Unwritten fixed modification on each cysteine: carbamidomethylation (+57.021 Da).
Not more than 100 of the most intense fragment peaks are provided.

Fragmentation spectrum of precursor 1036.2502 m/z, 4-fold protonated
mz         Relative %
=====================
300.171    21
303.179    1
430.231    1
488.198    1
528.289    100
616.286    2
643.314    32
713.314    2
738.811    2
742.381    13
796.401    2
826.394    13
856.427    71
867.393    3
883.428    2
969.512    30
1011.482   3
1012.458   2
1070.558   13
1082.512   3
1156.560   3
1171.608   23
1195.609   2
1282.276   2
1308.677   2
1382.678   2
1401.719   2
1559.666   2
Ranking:
1) IWPGDLNSEIGQALLNCDEKGPAMMMVTTINVDPQAGR (prob. 0.90)
Molecular formula: C176H285N49O58S4
Calculated mass: 4140.9741 Da
Mass error: -0.6 ppm
Bonds covered: 12 of 37
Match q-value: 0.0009
Residues whose order the peaks leave open: I1-W2, P3-N7, E9-M25, M26-V27, P34-Q35, A36-R38
Peak assignments:
b2+	300.171
y3+	303.179
int. TTIN	430.231
y5+	528.289
y6+	643.314
y7+	742.381
b7+	796.401
y8+	856.427
b8+	883.428
y9+	969.512
y10+	1070.558
y11+	1171.608
y13+	1401.719

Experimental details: The sample derives from Nitrososphaera viennensis EN76. enzyme=trypsin. Tandem mass spectra were obtained on Q Exactive Plus. The peak lists were processed by MaxQuant, which moves fragments of known charge to their 1+ m/z.